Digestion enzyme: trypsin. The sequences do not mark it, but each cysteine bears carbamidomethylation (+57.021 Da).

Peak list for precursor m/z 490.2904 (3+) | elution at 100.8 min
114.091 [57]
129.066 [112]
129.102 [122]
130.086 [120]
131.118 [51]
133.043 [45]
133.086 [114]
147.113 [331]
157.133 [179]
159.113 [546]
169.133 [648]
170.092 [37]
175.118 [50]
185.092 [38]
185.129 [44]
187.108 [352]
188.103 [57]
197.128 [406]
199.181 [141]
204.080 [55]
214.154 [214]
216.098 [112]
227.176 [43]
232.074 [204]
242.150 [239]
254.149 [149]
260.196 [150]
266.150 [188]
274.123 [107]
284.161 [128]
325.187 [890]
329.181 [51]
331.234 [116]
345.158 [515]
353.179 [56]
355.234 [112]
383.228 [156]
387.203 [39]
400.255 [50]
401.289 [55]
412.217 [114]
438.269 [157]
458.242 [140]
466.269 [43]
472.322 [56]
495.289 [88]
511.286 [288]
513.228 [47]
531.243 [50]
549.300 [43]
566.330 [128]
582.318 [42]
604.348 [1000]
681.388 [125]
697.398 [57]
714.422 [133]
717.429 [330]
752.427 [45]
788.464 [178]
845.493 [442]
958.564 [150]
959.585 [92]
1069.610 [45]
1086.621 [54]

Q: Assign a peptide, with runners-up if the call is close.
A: VSPVQLGAILCALK
Reliability: 0.99

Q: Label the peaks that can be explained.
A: 129.066 (internal-GA), 129.102 (y(1)-18), 130.086 (y(1)-17), 133.043 (immonium C(cam)), 147.113 (y(1)), 157.133 (internal-AI-28), 159.113 (a(2)), 169.133 (internal-PV-28), 185.092 (internal-SP), 185.129 (internal-AI), 187.108 (b(2)), 197.128 (internal-PV), 199.181 (internal-IL-28), 204.080 (internal-CA-28), 214.154 (internal-QL-28), 227.176 (internal-IL), 232.074 (internal-CA), 242.150 (internal-QL), 260.196 (y(2)), 266.150 (b(3)-18), 274.123 (internal-LC), 284.161 (b(3)), 325.187 (internal-PVQ), 331.234 (y(3)), 345.158 (internal-LCA), 355.234 (a(4)), 383.228 (b(4)), 387.203 (internal-ILC), 412.217 (internal-SPVQ), 438.269 (internal-PVQL), 458.242 (internal-AILC), 495.289 (internal-PVQLG), 511.286 (b(5)), 566.330 (internal-PVQLGA), 604.348 (y(5)), 681.388 (b(7)), 717.429 (y(6)), 752.427 (b(8)), 788.464 (y(7)), 845.493 (y(8)), 958.564 (y(9)), 1069.610 (y(10)-17), 1086.621 (y(10))

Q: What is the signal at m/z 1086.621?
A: m/z 1086.621 corresponds to y(10), i.e. the last 10 residues (QLGAILCALK), charge 1+.

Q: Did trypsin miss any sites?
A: There are none.

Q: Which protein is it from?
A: Anthranilate phosphoribosyltransferase (trpD, P56737, Helicobacter pylori), residues 31 to 44.

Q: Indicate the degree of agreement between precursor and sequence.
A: The error is +0.7 ppm, given a calculated m/z of 490.2901.